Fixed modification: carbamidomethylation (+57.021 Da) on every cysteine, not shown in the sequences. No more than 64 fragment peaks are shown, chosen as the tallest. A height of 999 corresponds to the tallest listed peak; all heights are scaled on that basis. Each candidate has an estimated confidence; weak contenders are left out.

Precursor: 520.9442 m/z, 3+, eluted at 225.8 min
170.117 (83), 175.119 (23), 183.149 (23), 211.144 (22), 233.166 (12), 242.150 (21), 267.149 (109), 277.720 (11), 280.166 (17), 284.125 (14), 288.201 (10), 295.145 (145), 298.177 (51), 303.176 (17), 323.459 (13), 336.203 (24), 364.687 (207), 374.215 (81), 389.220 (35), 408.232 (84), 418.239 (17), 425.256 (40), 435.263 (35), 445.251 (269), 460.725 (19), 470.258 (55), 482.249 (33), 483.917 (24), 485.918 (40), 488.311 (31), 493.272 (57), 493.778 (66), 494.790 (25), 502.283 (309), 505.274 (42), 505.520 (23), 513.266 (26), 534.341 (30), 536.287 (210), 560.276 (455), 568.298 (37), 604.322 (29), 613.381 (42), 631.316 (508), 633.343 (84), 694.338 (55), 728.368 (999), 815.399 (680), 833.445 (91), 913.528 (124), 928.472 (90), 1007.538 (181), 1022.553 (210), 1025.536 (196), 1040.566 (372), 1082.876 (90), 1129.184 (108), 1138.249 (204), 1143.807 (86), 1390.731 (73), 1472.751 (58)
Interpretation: FFIQPLSPADAAQR
Posterior probability: 0.99
Mods: none
Elemental formula: C72H109N19O20
Error: +0.7 ppm
Cleavages seen: 12 of 13
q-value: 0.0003
Source protein: Uncharacterized protein (LOC112282949, A9S1E8)
Precursor neutral mass: 1559.811 Da
Fragment annotation: {"175.119": "y1+", "183.149": "internal PL-CO", "211.144": "internal PL", "242.150": "internal IQ", "267.149": "a2+", "280.166": "internal PLS-H2O", "284.125": "internal PAD", "295.145": "b2+", "298.177": "internal PLS", "303.176": "y2+", "364.687": "y7++", "374.215": "y3+", "389.220": "internal FIQ", "408.232": "b3+", "445.251": "y4+", "513.266": "y10++", "536.287": "b4+", "560.276": "y5+", "568.298": "y11-H2O++", "631.316": "y6+", "633.343": "b5+", "728.368": "y7+", "815.399": "y8+", "833.445": "b7+", "928.472": "y9+", "1007.538": "y10-H2O+", "1025.536": "y10+"}

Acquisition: The sample derives from Physcomitrium patens. Digestion of the proteins employed trypsin. Instrument | LTQ Orbitrap Velos.